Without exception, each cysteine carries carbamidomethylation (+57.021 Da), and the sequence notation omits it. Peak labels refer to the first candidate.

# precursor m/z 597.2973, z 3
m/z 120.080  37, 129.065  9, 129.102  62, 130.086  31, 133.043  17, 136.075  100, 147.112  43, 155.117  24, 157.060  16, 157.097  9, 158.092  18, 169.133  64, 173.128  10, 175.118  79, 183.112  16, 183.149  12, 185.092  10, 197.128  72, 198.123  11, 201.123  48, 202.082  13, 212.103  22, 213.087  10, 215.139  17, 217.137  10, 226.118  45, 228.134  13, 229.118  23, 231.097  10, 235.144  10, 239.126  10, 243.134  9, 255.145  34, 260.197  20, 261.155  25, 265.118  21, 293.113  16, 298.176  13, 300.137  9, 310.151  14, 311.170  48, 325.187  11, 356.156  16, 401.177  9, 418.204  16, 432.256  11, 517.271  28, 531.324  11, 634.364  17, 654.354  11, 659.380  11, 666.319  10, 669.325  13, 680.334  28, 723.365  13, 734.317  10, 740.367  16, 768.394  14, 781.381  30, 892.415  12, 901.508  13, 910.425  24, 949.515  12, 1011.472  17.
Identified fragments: 175.118 = y1 +R, 418.204 = y3 +QD, 517.271 = y4 +V, 680.334 = y5 +Y, 781.381 = y6 +T, 910.425 = y7 +E, 1011.472 = y8 +T, 197.128 = b2 +(+26)-VA, 311.170 = b3 +N, 666.319 = b7, 158.092 = y1-NH3, 401.177 = y3-NH3, 892.415 = y7-H2O, 169.133 = a2, 356.156 = internal-NPSG, 136.075 = Imm-Y
Leading candidate: (+26)-VANPSGNLTETYVQDR - 90%
PTMs: an acetaldehyde adduct on the N-terminus
Monoisotopic mass: 1788.8642 Da
Bonds covered: 10 of 15
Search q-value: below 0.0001
From protein: Filamin-A (FLNA, P21333)
Residues: 1297-1312
Species: Homo sapiens
Order not fixed by the main ion series: V1-A2, P4-N7, Q14-D15

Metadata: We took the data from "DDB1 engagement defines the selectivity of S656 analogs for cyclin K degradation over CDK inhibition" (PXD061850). Organism(s): Homo sapiens. Conditions of this sample: strain: OCI-AML5; material: cells. The enzyme used for digestion was trypsin. Acquired on Q Exactive HF with HCD.